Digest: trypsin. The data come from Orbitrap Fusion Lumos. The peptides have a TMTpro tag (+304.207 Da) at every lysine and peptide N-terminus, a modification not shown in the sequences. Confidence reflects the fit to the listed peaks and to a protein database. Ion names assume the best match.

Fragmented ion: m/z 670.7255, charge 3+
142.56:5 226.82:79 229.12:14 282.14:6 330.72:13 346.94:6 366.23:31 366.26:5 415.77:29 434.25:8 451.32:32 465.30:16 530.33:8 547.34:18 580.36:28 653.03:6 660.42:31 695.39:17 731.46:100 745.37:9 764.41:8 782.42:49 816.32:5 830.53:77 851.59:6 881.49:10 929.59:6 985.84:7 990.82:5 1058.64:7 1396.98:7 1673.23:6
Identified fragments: y1 451.32; y2 580.36; y3 695.39; y4 782.42; y5 881.49; b1 434.25; b2 547.34; b3 660.42; b4 731.46; b5 830.53; b6 929.59; b7 1058.64; y4-H2O 764.41; internal VE 229.12
Shortlist:
1. EILAVVEAVSN(deam)EK	secure, 99%
Mods: deamidation on N11; Chemical formula: C77[13C]14H154N16[15N]4O29; Theoretical neutral mass: 2009.1542 Da; Error: +0.2 ppm; Intensity explained: 62%; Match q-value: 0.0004; Measured neutral mass: 2009.155 Da; Order not fixed by the main ion series: none